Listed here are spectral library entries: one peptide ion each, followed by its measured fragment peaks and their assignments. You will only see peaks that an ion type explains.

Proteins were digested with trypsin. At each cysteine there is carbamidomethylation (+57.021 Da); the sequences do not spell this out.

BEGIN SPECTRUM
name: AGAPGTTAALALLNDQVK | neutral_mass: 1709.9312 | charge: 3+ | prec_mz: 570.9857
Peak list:
129.07[27] (b2); 129.10[41] (y1-H2O); 130.09[17] (y1-NH3); 141.10[9] (internal AP-CO)
147.11[35] (y1); 155.08[31] (internal PG); 157.13[32] (internal AL-CO); 169.10[9] (internal AP)
185.13[22] (internal AL); 199.18[22] (internal LL-CO); 200.10[20] (b3); 227.17[12] (internal LL)
228.13[12] (internal LN); 238.12[10] (internal PGT-H2O); 244.09[11] (internal DQ); 246.18[10] (y2)
256.13[13] (internal PGT); 343.16[8] (internal LND); 356.23[10] (y3-H2O); 358.14[17] (internal NDQ)
374.24[11] (y3); 428.21[9] (internal PGTTA); 489.27[19] (y4); 499.25[28] (internal PGTTAA)
586.28[9] (y5-NH3); 603.31[91] (y5); 627.31[18] (b8); 680.34[15] (b9-H2O)
698.35[38] (b9); 716.39[100] (y6); 811.43[21] (b10); 829.48[64] (y7)
864.46[9] (b11-H2O); 882.47[22] (b11); 900.52[56] (y8); 1013.60[13] (y9)
END SPECTRUM
How sure: 99%

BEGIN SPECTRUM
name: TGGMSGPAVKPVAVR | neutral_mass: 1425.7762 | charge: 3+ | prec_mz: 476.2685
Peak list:
104.05[18] (immonium M); 131.08[33] (a2); 159.08[57] (b2); 175.12[43] (y1)
216.10[45] (b3); 468.80[29] (y9^2); 497.31[33] (y10^2); 540.83[76] (y11^2)
541.34[100] (y5); 606.35[11] (y12^2); 634.86[46] (y13^2); 663.37[45] (y14^2)
669.44[35] (y6); 768.51[16] (y7); 936.60[13] (y9)
END SPECTRUM
How sure: 99%

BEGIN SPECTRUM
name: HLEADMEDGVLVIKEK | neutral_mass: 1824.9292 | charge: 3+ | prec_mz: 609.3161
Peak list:
129.10[100] (y1-H2O); 130.09[17] (y1-NH3); 147.11[49] (y1); 223.15[8] (a2)
251.15[16] (b2); 365.25[18] (y6^2); 404.25[23] (y3); 517.33[34] (y4)
566.26[33] (b5); 616.40[40] (y5); 697.29[36] (b6); 729.49[56] (y6)
1000.60[16] (y9); 1097.44[19] (b10)
END SPECTRUM
How sure: 99%

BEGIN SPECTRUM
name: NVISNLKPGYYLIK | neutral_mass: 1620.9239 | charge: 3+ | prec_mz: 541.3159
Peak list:
129.10[70] (y1-H2O); 130.09[15] (y1-NH3); 136.08[30] (immonium Y); 147.11[28] (y1)
186.12[100] (a2); 187.14[8] (y3^2); 214.12[30] (b2); 242.19[9] (y2-H2O)
260.20[13] (y2); 297.15[8] (internal ISN-H2O); 315.17[23] (internal ISN); 427.24[7] (y7^2)
594.29[14] (internal PGYYL); 596.34[7] (y10-NH3^2); 648.37[29] (y11^2); 704.91[31] (y12^2)
707.38[8] (internal PGYYLI); 853.48[63] (y7); 981.58[12] (y8)
END SPECTRUM
How sure: 99%